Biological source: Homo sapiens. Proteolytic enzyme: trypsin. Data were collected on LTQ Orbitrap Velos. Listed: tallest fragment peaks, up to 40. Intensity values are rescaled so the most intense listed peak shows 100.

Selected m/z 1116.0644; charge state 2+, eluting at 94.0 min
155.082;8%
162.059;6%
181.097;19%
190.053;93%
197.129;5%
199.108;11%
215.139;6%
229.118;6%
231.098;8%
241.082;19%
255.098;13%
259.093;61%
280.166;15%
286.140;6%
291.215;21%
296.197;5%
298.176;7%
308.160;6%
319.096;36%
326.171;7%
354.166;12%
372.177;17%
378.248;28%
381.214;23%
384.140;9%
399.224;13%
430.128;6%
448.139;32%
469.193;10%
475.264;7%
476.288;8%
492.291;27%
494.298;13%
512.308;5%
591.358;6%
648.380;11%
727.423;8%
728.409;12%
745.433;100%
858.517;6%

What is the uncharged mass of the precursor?
The m/z less the proton mass (1.00728), all multiplied by 2, is 2230.114 Da.

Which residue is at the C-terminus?
Residue: lysine (K).

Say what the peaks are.
int(PG) 155.08, a1+ 162.06, int(PT-H2O) 181.10, b1+ 190.05, int(TL-H2O) 197.13, int(PT) 199.11, int(TL) 215.14, int(LD) 229.12, int(EE-CO) 231.10, int(EE-H2O) 241.08, b2-CH4SO+ 255.10, int(EE) 259.09, int(PTV-H2O) 280.17, int(LDG) 286.14, y1+ 291.22, int(PTV) 298.18, b2+ 319.10, int(EEL-H2O) 354.17, int(EEL) 372.18, y2+ 378.25, b3-CH4SO+ 384.14, int(PTVT) 399.22, b3-H2O+ 430.13, b3+ 448.14, y3-NH3+ 475.26, y3+ 492.29, int(PTVTL) 512.31, y4+ 591.36, y5+ 648.38, y6-H2O+ 727.42, y6-NH3+ 728.41, y6+ 745.43, y7+ 858.52

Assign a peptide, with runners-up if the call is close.
[Acetyl]-M[Oxidation]EELDGEPTVTLIPGVNSK[iTRAQ4plex] - high

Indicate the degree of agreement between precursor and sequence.
The computed m/z is 1116.0653; the error is therefore -0.8 ppm.

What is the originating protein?
Nuclear pore complex protein Nup85 (NUP85, Q9BW27), residues 1 to 19.

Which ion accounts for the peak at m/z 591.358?
At m/z 591.358 the ion is y4+, which denotes the last 4 residues (VNSK), charge 1+.

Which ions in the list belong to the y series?
y1, y2, y3, y4, y5, y6 and y7.